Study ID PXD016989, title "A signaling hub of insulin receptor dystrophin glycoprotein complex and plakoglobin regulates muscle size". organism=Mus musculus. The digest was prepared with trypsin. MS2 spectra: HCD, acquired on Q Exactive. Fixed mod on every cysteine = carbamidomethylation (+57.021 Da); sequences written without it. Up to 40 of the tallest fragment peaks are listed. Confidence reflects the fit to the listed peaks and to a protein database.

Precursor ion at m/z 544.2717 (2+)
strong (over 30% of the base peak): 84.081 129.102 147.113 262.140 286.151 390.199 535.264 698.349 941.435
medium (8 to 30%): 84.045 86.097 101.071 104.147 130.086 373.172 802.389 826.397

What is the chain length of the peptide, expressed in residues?
Peptide length = 9 residues.

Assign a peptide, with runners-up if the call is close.
[Acetyl]-SRPLSDQDK (0.99)

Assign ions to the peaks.
698.35: b6
129.10: y1-H2O
84.08: imm. K-NH3
941.44: b8
147.11: y1
262.14: y2
535.26: precursor-H2O(2+)
286.15: b2
390.20: y3
802.39: y7
373.17: y3-NH3
130.09: y1-NH3
86.10: imm. L/I
84.05: imm. Q-NH3
826.40: b7
101.07: imm. Q

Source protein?
Glycogen phosphorylase, muscle form (Pygm, Q9WUB3), residues 2 to 10.

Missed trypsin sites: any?
No site was missed.